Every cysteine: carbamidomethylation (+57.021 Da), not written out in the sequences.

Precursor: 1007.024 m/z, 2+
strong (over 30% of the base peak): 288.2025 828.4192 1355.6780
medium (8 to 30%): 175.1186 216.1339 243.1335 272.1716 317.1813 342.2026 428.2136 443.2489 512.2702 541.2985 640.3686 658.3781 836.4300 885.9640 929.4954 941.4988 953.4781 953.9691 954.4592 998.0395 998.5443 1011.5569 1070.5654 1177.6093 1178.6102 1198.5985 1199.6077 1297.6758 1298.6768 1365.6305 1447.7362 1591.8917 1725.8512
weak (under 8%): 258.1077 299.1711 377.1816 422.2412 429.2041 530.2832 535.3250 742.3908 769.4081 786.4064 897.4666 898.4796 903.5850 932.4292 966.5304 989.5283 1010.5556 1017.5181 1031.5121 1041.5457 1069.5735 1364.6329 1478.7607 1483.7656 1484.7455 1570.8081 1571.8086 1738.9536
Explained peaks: y1 = 175.12; internal SK = 216.13; b2 = 243.13; y2 = 288.20; internal TSK-H2O = 299.17; internal TSK = 317.18; b3 = 342.20; b4 = 443.25; b5-H2O = 512.27; b5 = 530.28; b6-H2O = 640.37; b6 = 658.38; y13(2+) = 742.39; y15(2+) = 836.43; y16(2+) = 885.96; y8 = 932.43; y12 = 1355.68; y13 = 1483.77; y14 = 1570.81; y14 13C = 1571.81; b16 = 1725.85
Peptide call: IEVTSKPQVVEEAEADLR
P(correct): 0.99
PTMs: none
Elemental formula: C86H145N23O32
Explained intensity: 42%
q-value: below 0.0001
Observed mass: 2012.033 Da

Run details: Digest: trypsin. MS2 spectra: HCD, acquired on Q Exactive.